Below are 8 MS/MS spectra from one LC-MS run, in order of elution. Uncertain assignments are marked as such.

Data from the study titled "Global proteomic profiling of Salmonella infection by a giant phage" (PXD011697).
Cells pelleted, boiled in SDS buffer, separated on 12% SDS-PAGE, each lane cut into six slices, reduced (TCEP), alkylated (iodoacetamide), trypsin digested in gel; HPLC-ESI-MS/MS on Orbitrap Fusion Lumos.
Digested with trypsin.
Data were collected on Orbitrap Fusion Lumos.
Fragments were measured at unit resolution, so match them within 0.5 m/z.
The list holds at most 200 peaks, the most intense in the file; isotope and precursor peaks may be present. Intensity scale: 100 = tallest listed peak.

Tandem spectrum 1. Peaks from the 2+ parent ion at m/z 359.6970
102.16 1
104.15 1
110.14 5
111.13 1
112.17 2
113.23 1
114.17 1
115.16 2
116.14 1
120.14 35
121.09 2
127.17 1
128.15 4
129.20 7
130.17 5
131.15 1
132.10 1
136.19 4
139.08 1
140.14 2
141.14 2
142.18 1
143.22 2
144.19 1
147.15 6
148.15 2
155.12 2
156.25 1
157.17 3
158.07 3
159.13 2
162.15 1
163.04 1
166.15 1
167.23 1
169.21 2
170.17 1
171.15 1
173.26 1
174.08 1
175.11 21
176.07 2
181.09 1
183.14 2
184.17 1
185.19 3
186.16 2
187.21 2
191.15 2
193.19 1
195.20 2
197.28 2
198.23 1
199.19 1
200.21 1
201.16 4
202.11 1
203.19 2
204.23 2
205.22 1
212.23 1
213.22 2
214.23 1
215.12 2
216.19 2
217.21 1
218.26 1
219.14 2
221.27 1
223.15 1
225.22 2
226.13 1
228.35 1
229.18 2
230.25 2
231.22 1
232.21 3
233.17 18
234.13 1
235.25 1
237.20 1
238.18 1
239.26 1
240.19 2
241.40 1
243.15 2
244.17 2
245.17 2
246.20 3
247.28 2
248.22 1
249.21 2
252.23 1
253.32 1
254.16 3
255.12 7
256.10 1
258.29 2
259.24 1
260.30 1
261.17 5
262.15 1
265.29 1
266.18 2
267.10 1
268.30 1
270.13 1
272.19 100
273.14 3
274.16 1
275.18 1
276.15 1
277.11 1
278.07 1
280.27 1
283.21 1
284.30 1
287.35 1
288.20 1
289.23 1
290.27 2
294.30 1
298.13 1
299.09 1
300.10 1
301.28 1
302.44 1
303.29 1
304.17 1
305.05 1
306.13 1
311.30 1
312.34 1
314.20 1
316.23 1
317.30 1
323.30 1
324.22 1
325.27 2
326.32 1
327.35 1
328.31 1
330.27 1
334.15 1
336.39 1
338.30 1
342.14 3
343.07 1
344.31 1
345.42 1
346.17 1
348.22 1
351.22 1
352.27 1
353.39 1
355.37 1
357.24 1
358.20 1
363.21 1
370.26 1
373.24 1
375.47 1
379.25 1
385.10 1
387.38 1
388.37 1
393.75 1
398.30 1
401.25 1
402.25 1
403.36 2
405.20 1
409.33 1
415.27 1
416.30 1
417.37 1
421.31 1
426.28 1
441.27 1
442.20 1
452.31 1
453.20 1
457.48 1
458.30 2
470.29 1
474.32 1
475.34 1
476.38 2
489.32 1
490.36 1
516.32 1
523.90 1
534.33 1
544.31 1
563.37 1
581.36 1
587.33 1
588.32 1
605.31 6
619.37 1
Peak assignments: y1 147.15, y3 261.17, y6 605.31, b4 458.30, y1-H2O 129.20, y3-NH3 244.17, b3-NH3 342.14
Possible identities:
1) INMVGGK (very low, 25%)
2) SSPTAPR as its M+3 isotope (very low, 5%)
More than one sequence is compatible with the scan.

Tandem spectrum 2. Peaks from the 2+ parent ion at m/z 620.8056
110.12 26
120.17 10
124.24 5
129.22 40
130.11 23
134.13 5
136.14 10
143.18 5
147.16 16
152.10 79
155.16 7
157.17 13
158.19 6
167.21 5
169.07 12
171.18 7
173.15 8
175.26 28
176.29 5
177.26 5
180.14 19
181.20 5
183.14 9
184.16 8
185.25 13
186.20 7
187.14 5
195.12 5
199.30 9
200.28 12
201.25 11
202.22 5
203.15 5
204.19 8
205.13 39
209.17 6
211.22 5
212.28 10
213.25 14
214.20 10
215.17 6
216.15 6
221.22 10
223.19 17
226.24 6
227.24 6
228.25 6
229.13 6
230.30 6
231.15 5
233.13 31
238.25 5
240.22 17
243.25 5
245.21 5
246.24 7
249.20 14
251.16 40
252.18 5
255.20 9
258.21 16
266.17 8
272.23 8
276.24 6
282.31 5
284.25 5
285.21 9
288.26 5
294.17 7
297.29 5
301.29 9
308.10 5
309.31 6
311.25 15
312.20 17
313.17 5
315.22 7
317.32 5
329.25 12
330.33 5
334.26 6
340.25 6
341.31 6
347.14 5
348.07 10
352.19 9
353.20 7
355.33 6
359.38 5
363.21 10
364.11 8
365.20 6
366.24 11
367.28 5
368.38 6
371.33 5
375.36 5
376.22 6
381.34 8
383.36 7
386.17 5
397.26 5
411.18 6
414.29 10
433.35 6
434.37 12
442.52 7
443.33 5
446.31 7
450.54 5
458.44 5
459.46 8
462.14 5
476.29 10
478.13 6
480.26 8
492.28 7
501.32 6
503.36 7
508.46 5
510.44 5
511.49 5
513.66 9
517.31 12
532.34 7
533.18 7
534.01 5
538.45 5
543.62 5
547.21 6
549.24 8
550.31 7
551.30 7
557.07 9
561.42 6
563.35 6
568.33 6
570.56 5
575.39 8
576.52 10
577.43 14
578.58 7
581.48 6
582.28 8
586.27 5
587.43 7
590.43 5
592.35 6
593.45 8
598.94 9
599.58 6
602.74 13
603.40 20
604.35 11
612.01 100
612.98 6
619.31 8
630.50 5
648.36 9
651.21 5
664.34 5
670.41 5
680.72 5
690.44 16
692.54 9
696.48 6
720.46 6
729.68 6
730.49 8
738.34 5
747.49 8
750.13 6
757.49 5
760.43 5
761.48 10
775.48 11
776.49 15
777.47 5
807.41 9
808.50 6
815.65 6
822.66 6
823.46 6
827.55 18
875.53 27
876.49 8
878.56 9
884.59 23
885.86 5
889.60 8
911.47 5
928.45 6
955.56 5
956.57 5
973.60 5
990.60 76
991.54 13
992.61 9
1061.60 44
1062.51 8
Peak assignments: y1 175.26, y2 272.23, y3 329.25, y4 476.29, y5 577.43, y6 690.44, y7 761.48, y7++ 381.34, y8 875.53, y9 990.60, y10 1061.60, b1 180.14, b2 251.16, b3 366.24, b4 480.26, b5 551.30, b6 664.34, y1-H2O 157.17, y2-NH3 255.20, y3-H2O 311.25, y3-NH3 312.20, b2-H2O 233.13, a1 152.10, a2 223.19, parent-H2O++ 612.01, Imm-H 110.12, Imm-F 120.17, y5 isotope 578.58, y8 isotope 876.49, y9 isotope 991.54, y10 isotope 1062.51
Possible identities:
1) (ac)-HADNALTFGPR (medium, 80%)

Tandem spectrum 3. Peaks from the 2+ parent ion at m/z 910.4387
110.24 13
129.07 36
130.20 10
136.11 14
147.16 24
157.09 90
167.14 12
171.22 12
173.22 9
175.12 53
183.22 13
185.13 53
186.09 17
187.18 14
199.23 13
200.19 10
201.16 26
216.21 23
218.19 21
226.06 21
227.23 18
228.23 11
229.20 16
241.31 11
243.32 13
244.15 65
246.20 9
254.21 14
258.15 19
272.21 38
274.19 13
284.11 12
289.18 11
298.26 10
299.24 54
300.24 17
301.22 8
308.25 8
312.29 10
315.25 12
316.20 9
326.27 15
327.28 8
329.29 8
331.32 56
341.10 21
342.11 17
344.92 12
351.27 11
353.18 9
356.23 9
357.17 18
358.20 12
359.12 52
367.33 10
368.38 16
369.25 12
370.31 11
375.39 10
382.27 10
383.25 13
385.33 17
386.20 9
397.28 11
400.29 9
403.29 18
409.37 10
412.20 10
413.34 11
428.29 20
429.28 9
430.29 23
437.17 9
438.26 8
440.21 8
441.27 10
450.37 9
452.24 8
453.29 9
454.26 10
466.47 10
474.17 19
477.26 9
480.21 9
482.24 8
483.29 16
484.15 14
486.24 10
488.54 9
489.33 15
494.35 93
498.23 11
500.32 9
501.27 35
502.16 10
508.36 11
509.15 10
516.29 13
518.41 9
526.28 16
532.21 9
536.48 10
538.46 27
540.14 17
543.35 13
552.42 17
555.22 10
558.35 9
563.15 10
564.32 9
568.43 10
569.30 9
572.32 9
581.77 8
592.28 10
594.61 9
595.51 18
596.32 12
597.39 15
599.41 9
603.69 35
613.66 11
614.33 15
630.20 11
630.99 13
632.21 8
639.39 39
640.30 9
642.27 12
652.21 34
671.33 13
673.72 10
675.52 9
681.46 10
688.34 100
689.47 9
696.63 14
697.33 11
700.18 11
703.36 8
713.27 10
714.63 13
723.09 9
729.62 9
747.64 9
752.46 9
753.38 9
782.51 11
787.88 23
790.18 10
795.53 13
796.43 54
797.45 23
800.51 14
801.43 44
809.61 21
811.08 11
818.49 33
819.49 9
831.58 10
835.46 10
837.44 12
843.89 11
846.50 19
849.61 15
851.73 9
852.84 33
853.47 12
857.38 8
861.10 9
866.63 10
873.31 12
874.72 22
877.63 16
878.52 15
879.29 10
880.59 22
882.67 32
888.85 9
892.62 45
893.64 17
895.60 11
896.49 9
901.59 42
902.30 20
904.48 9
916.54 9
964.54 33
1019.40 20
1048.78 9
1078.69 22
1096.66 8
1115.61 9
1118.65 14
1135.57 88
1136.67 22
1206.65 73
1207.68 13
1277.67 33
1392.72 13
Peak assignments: y1 175.12, y2 274.19, y3 331.32, y4 494.35, y5 688.34, y6 801.43, y7 964.54, y9 1135.57, y10 1206.65, y10++ 603.69, y11 1277.67, y11++ 639.39, y12 1392.72, y14++ 818.49, b2 185.13, b3 299.24, b4 428.29, b5 543.35, b6 614.33, b10 1019.40, y4-NH3 477.26, y5-NH3 671.33, b2-H2O 167.14, b5-NH3 526.28, a4 400.29, a2 or y1-H2O 157.09, parent-H2O++ 901.59, Imm-Y 136.11, y5 isotope 689.47, y9 isotope 1136.67, y10 isotope 1207.68
Possible identities:
1) AINEDAAGNYIH(cam)YGVR (medium, 75%)

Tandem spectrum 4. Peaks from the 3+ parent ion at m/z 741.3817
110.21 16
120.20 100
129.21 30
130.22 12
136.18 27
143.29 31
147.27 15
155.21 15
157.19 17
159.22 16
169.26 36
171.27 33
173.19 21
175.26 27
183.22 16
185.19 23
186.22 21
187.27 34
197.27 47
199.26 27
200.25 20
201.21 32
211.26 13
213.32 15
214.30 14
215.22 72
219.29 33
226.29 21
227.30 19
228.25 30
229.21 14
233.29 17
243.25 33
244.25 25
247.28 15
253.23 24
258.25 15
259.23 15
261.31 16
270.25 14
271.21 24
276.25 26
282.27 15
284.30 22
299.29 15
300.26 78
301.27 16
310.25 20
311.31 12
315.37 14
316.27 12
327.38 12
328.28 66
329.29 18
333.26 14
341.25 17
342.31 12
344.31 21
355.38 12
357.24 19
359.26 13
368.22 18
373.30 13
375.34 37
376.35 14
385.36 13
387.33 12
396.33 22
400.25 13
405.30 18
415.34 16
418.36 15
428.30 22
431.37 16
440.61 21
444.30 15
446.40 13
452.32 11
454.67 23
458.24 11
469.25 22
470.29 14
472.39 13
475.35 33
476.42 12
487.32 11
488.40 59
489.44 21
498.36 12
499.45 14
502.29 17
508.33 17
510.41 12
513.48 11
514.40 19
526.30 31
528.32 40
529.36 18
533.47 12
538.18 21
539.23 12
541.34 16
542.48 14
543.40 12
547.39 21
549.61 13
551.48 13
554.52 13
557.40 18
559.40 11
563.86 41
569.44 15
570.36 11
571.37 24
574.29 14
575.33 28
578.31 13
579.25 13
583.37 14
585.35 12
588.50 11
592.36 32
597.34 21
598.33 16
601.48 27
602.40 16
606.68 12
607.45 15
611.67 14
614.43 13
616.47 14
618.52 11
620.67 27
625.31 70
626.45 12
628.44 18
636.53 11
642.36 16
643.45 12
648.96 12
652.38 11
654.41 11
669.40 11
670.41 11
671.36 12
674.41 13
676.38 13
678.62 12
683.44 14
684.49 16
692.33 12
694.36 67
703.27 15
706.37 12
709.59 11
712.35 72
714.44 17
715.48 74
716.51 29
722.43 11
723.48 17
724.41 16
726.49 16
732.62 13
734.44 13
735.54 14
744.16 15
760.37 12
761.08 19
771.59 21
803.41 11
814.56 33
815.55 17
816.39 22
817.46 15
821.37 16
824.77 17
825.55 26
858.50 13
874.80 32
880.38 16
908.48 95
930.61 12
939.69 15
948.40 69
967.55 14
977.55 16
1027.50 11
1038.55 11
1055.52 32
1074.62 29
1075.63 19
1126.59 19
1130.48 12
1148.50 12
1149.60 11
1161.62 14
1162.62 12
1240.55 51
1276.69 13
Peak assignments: y1 175.26, y2 276.25, y3 375.34, y4 488.40, y5 601.48, y6 715.48, y7 814.56, y11 1276.69, y15++ 874.80, y16++ 948.40, b2 215.22, b3 328.28, b4 475.35, b5 574.29, b10 1148.50, y2-H2O 258.25, b3-H2O 310.25, a2 187.27, a3 300.26, Imm-F 120.20, Imm-Y 136.18, y3 isotope 376.35, b4 isotope 476.42, y4 isotope 489.44, y6 isotope 716.51, y7 isotope 815.55
Possible identities:
1) (ac)-DGIFVEDKDSPYVNLIVTR (medium, 80%)

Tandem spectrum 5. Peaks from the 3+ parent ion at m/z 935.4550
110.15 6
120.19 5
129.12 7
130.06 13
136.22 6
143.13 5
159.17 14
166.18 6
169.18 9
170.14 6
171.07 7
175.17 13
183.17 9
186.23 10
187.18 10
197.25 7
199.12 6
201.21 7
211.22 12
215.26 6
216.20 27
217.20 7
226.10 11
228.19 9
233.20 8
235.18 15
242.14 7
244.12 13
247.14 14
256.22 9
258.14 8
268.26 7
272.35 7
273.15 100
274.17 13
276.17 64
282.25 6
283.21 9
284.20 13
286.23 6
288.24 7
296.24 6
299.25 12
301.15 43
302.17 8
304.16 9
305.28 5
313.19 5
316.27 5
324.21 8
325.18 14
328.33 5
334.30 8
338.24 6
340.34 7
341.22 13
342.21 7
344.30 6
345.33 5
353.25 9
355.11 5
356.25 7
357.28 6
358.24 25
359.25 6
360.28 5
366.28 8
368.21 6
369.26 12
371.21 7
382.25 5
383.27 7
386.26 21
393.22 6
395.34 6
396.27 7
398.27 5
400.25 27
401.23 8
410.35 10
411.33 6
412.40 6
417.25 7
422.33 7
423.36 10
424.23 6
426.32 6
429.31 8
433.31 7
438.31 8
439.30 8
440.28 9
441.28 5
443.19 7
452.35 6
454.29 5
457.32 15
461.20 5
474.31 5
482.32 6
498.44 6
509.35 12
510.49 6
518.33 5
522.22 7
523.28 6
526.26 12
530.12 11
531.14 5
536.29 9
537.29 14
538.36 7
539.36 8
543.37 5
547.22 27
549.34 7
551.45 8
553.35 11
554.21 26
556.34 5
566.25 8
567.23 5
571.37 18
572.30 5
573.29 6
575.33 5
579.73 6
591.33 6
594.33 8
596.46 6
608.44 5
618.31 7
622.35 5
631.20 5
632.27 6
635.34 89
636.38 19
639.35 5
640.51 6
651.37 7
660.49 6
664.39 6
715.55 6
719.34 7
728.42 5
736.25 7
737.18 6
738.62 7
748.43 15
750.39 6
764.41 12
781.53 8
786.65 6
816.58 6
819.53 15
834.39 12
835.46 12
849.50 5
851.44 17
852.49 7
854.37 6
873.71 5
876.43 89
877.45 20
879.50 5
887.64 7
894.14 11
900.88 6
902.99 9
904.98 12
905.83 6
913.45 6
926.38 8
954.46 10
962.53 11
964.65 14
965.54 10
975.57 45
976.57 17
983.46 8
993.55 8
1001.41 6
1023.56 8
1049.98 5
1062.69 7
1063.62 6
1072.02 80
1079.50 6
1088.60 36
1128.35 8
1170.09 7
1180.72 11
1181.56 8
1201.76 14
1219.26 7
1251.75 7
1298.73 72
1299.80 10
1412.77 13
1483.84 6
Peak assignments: y1 175.17, y3 393.22, y4 522.22, y5 635.34, y6 750.39, y7 851.44, y8 964.65, y9 1079.50, y10 1180.72, y15++ 904.98, y16++ 954.46, y18++ 1072.02, y19++ 1128.35, y20++ 1201.76, b2 301.15, b3 400.25, b4 547.22, b8 993.55, y2-H2O 304.16, b2-H2O 283.21, b3-H2O 382.25, a2 273.15, y7-NH3 or y21+++ 834.39, b7-H2O or b22+++ 876.43, b8-H2O or b16++ 975.57, Imm-H 110.15, Imm-W 159.17, b3 isotope 401.23, y5 isotope 636.38, y7 isotope 852.49, y10 isotope 1181.56
Possible identities:
1) NWVM(ox)IPHVTHFDKTDITDLEAFR as its M+3 isotope (fairly high, 90%)

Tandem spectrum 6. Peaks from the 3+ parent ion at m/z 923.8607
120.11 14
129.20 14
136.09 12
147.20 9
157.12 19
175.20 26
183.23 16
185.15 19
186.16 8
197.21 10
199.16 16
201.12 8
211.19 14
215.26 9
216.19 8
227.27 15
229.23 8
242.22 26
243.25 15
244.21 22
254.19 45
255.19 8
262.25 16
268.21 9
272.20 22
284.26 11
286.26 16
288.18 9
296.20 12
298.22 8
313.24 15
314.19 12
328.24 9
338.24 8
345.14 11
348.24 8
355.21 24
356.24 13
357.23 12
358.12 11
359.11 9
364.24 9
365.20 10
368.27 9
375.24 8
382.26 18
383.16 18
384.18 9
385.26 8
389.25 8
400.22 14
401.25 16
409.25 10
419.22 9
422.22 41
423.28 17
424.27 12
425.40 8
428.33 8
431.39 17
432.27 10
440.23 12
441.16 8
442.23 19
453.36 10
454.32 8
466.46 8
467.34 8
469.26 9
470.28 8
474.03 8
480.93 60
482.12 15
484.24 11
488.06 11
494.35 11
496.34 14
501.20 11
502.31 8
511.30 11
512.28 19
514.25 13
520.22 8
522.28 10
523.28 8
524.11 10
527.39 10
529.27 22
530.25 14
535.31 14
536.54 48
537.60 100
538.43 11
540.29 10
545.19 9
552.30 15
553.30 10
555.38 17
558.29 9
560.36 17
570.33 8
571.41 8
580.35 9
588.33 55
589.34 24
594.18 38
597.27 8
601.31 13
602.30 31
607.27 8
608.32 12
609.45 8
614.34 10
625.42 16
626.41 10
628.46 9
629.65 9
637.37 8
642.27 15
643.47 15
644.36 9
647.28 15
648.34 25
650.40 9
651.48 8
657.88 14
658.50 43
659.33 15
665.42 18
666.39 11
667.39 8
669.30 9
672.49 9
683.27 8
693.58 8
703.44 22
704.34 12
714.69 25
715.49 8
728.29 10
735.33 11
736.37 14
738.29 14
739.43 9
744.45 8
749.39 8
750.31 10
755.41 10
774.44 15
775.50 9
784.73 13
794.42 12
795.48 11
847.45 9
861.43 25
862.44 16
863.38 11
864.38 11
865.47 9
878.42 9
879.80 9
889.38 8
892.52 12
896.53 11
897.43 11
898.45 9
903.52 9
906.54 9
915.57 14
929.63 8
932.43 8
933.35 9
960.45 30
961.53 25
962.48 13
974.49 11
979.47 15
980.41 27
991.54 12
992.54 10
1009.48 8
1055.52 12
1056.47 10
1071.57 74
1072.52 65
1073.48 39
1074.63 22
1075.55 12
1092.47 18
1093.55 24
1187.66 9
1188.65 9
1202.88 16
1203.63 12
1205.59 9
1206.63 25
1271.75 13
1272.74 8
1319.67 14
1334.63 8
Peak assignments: y1 175.20, y5 588.33, y6 703.44, y7 774.44, y9 974.49, y10 1071.57, y10++ 536.54, y12 1271.75, b2 211.19, b4 419.22, b6 665.42, b9 960.45, b9++ 480.93, b10++ 537.60, b11++ 594.18, y1-H2O 157.12, y5-H2O 570.33, b4-H2O 401.25, b6-H2O 647.28, a3 254.19, a9 932.43, b8++ or y8++ 431.39, y8 or b8 861.43, y5 isotope 589.34, y6 isotope 704.34, y7 isotope 775.50, y12 isotope 1272.74
Possible identities:
1) LPAHM(ox)VPVVLLQLASLPLSAN(deam)GKLDR (fairly high, 95%)

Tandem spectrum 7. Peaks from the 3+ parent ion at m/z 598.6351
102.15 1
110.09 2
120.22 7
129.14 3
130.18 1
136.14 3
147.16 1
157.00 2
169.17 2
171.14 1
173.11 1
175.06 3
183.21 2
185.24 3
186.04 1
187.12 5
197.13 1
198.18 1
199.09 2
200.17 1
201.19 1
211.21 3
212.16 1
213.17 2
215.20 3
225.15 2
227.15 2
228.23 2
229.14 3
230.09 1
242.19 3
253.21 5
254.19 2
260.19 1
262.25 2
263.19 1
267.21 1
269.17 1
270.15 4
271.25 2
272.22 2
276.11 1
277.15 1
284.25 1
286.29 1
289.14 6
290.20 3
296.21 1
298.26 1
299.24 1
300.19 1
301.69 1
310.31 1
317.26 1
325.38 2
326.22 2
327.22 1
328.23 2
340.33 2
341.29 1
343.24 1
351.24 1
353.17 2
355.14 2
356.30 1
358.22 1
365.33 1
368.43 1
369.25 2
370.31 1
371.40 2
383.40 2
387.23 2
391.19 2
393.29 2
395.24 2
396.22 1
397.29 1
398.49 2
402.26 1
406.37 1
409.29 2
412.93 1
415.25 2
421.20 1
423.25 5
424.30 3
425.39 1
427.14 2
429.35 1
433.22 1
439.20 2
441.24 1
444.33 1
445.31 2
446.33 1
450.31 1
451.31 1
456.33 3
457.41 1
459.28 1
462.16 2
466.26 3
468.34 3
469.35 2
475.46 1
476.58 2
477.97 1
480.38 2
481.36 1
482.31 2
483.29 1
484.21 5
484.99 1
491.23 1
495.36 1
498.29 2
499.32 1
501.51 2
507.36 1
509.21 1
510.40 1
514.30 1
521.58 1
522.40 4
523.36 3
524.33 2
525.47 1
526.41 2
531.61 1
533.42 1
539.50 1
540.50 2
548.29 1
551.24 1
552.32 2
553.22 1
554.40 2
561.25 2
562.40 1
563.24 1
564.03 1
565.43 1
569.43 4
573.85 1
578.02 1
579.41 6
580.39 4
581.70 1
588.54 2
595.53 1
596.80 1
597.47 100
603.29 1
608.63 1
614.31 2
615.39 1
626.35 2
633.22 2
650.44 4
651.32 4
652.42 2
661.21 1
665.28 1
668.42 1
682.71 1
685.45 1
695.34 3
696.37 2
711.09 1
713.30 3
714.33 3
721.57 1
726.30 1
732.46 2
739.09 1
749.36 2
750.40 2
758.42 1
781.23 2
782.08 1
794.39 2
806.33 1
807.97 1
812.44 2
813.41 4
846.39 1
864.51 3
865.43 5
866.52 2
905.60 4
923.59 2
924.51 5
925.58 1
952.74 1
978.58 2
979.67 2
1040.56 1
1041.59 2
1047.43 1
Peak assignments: y1 175.06, y3 423.25, y8 924.51, b2 187.12, b7 714.33, b12++ 579.41, Imm-F 120.22, y8 isotope 925.58
Possible identities:
1) GEEGILDGVEASITTFR (very low, 25%)

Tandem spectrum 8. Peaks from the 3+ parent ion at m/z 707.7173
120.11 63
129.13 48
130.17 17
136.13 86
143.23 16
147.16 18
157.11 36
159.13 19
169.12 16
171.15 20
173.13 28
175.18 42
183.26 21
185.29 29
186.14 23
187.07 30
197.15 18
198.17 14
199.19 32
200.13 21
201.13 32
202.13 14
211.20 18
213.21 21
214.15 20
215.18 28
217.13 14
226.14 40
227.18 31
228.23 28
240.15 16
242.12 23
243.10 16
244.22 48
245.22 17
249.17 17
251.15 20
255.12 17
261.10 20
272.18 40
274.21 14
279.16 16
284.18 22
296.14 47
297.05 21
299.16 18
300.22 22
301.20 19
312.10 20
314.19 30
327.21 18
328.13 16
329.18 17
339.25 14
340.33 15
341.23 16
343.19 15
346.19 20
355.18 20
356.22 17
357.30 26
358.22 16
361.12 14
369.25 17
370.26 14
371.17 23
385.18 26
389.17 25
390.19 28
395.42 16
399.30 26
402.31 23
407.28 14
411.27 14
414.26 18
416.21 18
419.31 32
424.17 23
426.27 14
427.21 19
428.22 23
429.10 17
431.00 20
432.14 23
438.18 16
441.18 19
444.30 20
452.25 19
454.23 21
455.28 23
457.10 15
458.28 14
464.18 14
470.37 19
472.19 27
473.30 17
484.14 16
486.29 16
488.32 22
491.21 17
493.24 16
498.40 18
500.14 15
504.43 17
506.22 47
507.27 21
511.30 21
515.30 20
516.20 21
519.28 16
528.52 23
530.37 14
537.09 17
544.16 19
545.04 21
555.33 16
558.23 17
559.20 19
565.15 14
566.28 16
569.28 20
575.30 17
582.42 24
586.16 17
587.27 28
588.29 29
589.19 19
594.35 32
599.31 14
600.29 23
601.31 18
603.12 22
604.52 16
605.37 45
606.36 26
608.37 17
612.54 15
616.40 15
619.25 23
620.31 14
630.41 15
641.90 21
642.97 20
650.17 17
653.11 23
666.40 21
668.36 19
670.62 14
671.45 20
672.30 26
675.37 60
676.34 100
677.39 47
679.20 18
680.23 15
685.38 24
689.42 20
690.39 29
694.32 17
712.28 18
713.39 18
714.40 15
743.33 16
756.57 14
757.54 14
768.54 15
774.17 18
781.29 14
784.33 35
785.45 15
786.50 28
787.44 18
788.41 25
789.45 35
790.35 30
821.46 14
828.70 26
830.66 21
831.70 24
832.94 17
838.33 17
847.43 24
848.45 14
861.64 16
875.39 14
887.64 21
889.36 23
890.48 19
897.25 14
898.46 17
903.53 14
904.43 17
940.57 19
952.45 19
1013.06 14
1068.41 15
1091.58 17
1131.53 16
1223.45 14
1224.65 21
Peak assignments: y1 175.18, y2 272.18, y3 419.31, y4 506.22, y5 605.37, y6 676.34, y7 789.45, y8 952.45, y11++ 612.54, b2 187.07, b3 300.22, b4 428.22, b6 600.29, b8 784.33, y1-H2O 157.11, b5-H2O 511.30, Imm-F 120.11, Imm-Y 136.13, y4 isotope 507.27, y6 isotope 677.39, b8 isotope 785.45
Possible identities:
1) ADIQTAALIGVDYLAVSFPR as its M+1 isotope (high, 99%)